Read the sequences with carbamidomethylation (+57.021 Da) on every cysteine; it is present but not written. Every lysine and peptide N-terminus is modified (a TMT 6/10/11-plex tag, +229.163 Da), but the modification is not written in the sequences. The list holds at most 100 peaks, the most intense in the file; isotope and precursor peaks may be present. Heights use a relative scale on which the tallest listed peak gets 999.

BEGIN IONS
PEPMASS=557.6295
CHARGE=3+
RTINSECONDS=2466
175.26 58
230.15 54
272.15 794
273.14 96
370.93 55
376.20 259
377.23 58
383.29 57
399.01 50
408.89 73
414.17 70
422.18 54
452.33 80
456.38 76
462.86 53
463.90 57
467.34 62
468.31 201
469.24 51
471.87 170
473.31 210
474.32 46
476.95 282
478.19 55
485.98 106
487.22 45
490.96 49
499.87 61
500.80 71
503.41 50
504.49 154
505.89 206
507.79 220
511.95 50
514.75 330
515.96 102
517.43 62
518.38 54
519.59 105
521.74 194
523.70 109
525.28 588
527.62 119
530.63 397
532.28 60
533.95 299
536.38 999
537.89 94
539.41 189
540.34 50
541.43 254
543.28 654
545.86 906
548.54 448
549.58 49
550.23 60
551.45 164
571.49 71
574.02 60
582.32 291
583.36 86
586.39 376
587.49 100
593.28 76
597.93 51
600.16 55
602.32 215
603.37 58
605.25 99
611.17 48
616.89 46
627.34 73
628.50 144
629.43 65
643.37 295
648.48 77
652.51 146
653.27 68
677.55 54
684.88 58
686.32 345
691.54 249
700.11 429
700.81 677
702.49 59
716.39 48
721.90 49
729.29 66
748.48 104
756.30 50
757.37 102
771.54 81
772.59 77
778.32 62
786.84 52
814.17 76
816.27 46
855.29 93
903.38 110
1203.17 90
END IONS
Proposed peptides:
1. TAALGPDSM(ox)GGPVPR, confident
Monoisotopic mass: 1669.8660 Da
Matched intensity: 42%
Cleavages seen: 9 of 14
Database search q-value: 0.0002
Protein: Protein YIF1A (YIF1A, O95070)
Protein positions: 251-265
Species: Homo sapiens
Observed mass: 1669.867 Da
Identified fragments:
272.15,y2+
408.89,y8++
468.31,y4+
469.24,y4+ 13C
471.87,b8++
473.31,b3+
474.32,b3+ 13C
505.89,y10-H2O++
514.75,y10++
525.28,y5+
536.38,b9-H2O++
543.28,y11++
582.32,y6+
583.36,y6+ 13C
586.39,b4+
587.49,b4+ 13C
602.32,b11++
643.37,b5+
691.54,b13-H2O++
700.81,b13++
729.29,y7+

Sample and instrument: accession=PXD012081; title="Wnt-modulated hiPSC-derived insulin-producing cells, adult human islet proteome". The sample was taken from Homo sapiens. Conditions of this sample: run type: fraction series; material: hiPSC-derived pancreatic endocrine cells and adult pancreatic islets (mixed in TMT pool); extract: basic pH reversed-phase peptide fraction. Digest: trypsin. MS instrument: Orbitrap Fusion | fragmentation: CID. Fragment masses are of low resolution, good to about 0.5 m/z.